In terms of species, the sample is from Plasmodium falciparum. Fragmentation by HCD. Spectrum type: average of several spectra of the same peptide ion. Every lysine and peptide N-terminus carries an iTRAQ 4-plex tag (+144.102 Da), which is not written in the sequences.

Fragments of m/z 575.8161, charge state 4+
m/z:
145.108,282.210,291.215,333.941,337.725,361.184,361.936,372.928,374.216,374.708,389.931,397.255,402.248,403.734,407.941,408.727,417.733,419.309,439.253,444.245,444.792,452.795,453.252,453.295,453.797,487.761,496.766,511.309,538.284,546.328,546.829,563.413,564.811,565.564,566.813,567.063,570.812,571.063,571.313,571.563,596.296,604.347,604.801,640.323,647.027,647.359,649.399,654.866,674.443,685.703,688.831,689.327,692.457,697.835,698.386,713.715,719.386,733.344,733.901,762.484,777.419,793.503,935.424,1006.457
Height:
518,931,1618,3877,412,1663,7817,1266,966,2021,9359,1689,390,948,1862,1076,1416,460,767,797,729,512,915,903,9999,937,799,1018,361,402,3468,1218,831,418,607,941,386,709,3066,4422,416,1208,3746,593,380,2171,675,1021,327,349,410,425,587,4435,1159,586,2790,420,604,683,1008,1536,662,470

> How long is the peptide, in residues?
16 residues long.

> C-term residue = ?
Residue: lysine (K).

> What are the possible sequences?
1. TDKNSASTDADITEKK - confident

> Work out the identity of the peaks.
145.108,whole tag
282.210,y2++
291.215,y1+
337.725,y3-H2O++
361.184,b2+
374.216,b4++
397.255,y4++
402.248,internal EK
408.727,b5-H2O++
417.733,b5++
444.245,b6-H2O++
444.792,y5-H2O++
453.252,b6++
453.797,y5++
487.761,b7-H2O++
496.766,b7++
511.309,y6++
538.284,b8-H2O++
546.829,y7++
563.413,y2+
571.313,prec-H2O++++
571.563,prec-NH3++++
596.296,b9-NH3++
604.347,y8++
604.801,b9++
640.323,b10++
647.359,y14+++
654.866,y9++
674.443,y3-H2O+
685.703,y15+++
688.831,b11-H2O++
689.327,b11-NH3++
692.457,y3+
697.835,b11++
698.386,y10++
733.901,y11++
777.419,y12++
793.503,y4+

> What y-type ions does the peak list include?
y1, y2, y3, y4, y5, y6, y7, y8, y9, y10, y11, y12, y14 and y15.

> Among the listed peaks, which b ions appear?
b2, b4, b5, b6, b7, b9, b10 and b11.

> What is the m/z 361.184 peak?
m/z 361.184 is b2+: the first 2 residues (TD), charge 1+.